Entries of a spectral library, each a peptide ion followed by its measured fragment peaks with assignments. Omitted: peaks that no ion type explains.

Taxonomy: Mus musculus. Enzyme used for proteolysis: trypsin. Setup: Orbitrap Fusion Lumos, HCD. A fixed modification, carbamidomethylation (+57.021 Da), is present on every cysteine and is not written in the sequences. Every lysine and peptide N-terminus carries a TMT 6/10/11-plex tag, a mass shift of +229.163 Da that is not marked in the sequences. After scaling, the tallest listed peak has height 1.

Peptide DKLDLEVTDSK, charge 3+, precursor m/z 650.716
230.170 [0.35] "tag ion";
345.196 [0.09] "b1";
351.731 [0.07] "b2++";
376.275 [0.14] "y1";
408.272 [0.05] "b3++";
463.307 [0.42] "y2";
465.786 [1.00] "b4++";
522.328 [0.13] "b5++";
578.334 [0.15] "y3";
586.849 [0.48] "b6++";
636.383 [0.09] "b7++";
644.713 [0.05] "parent-H2O+++";
679.381 [0.27] "y4";
744.421 [0.12] "b9++";
778.449 [0.13] "y5";
803.476 [0.05] "y10++";
907.492 [0.09] "y6";
930.565 [0.10] "b4";
1020.576 [0.16] "y7";
1135.600 [0.04] "y8";
1172.695 [0.08] "b6";
1487.834 [0.04] "b9"
Probability: 0.99

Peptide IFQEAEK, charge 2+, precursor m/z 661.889
230.170 [1.00] "tag ion";
276.134 [0.04] "int. FQ";
315.259 [0.30] "a1";
343.254 [0.41] "b1";
376.275 [0.30] "y1";
405.176 [0.03] "int. FQE";
462.328 [0.05] "a2";
490.322 [0.18] "b2";
505.318 [0.13] "y2";
576.355 [0.24] "y3";
590.386 [0.05] "a3";
618.381 [0.17] "b3";
653.376 [0.05] "parent-NH3++";
687.386 [0.03] "y4-H2O";
705.397 [0.16] "y4";
719.429 [0.07] "a4";
747.423 [0.22] "b4";
790.463 [0.03] "a5";
816.430 [0.06] "y5-NH3";
818.460 [0.12] "b5";
833.455 [0.13] "y5";
919.507 [0.05] "a6";
947.502 [0.13] "b6";
980.524 [0.48] "y6"
Probability: 0.99

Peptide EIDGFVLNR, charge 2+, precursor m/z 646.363
175.119 [0.34] "y1";
230.170 [0.67] "tag ion";
272.135 [0.18] "y2-NH3";
289.162 [0.07] "y2";
304.165 [0.07] "int. GFV";
331.217 [0.18] "a1";
359.212 [0.38] "b1";
385.219 [0.09] "y3-NH3";
402.245 [0.07] "y3";
444.301 [0.07] "a2";
472.295 [0.13] "b2";
587.323 [0.50] "b3";
637.849 [0.07] "parent-NH3++";
644.344 [0.42] "b4";
688.377 [0.08] "y6-NH3";
705.403 [1.00] "y6";
763.418 [0.28] "a5";
791.413 [0.85] "b5";
820.430 [0.19] "y7";
862.486 [0.09] "a6";
890.481 [0.45] "b6";
933.514 [0.24] "y8";
1003.563 [0.10] "b7"
Probability: 0.99